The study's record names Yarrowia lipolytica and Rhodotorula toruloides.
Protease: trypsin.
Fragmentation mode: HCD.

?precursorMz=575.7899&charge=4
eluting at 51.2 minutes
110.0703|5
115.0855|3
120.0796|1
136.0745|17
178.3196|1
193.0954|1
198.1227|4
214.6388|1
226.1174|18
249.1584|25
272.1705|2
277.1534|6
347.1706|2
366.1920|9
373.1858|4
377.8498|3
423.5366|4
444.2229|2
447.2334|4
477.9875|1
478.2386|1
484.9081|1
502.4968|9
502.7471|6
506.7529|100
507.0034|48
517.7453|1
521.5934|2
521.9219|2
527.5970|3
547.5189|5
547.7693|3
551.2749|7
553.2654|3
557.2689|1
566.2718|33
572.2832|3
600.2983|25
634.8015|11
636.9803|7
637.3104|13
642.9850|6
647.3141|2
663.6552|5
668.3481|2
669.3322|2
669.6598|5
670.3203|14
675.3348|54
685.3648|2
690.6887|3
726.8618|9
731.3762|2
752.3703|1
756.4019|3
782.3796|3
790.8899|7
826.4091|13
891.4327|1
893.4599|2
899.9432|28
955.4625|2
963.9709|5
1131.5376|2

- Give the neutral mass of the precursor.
  From (m/z − 1.00728) × 4 we get 2299.130 Da.

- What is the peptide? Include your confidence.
  LYPQFAQLAHPSTDSSERPR
Certainty: 0.99
Could also be: n/a

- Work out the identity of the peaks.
  Imm-H 110.0703 | Imm-F 120.0796 | Imm-Y 136.0745 | internal PQ-CO 198.1227 | y3++ 214.6388 | internal PQ 226.1174 | a2+ 249.1584 | y2+ 272.1705 | b2+ 277.1534 | internal QFA 347.1706 | y6++ 366.1920 | internal PQF 373.1858 | y10+++ 377.8498 | y11+++ 423.5366 | internal PQFA 444.2229 | y13+++ 484.9081 | y18++++ 506.7529 | y18++++ iso1 507.0034 | y9++ 517.7453 | y14+++ 527.5970 | y19++++ 547.5189 | y19++++ iso1 547.7693 | y15+++ 551.2749 | y10-H2O++ 557.2689 | y10++ 566.2718 | internal PQFAQ 572.2832 | y16+++ 600.2983 | y11++ 634.8015 | y17+++ 642.9850 | b12-H2O++ 668.3481 | y12++ 670.3203 | y18+++ 675.3348 | internal PQFAQL 685.3648 | y13++ 726.8618 | y6+ 731.3762 | y14-NH3++ 782.3796 | y14++ 790.8899 | y15++ 826.4091 | y16-NH3++ 891.4327 | y16++ 899.9432 | y17-NH3++ 955.4625 | y17++ 963.9709 | y10+ 1131.5376